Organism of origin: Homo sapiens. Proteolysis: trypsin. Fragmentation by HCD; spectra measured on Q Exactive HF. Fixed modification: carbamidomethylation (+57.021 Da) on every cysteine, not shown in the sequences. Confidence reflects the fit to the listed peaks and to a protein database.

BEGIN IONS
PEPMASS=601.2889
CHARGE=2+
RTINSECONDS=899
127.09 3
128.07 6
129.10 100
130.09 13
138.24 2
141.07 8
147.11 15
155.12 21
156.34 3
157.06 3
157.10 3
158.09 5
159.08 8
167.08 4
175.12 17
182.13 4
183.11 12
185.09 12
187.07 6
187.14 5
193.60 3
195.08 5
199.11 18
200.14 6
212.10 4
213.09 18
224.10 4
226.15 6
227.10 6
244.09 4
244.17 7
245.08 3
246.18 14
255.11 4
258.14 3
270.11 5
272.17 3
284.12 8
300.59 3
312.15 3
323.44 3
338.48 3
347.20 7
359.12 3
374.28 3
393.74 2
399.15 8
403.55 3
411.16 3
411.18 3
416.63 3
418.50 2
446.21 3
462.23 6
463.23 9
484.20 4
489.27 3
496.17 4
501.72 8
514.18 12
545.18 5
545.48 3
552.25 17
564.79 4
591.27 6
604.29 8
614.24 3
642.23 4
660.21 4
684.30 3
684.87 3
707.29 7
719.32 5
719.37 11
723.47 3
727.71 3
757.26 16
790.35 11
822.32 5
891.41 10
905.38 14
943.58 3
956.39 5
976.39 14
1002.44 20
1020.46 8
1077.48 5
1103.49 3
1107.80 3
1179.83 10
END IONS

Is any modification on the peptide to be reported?
No, there is none to report.

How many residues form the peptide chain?
11 amino acid residues.

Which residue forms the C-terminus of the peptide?
Lysine, K.

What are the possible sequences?
KAPDADDQDVK
Estimated probability: 99%

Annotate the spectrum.
129.10 is y1-H2O; 130.09 is y1-NH3; 147.11 is y1; 182.13 is b2-H2O; 183.11 is b2-NH3; 200.14 is b2; 246.18 is y2; 284.12 is internal-APD; 359.12 is internal-DDQ; 399.15 is internal-PDAD; 489.27 is y4; 501.72 is y9++; 514.18 is internal-PDADD; 604.29 is y5; 642.23 is internal-PDADDQ; 719.32 is y6; 790.35 is y7; 905.38 is y8; 956.39 is b9; 1002.44 is y9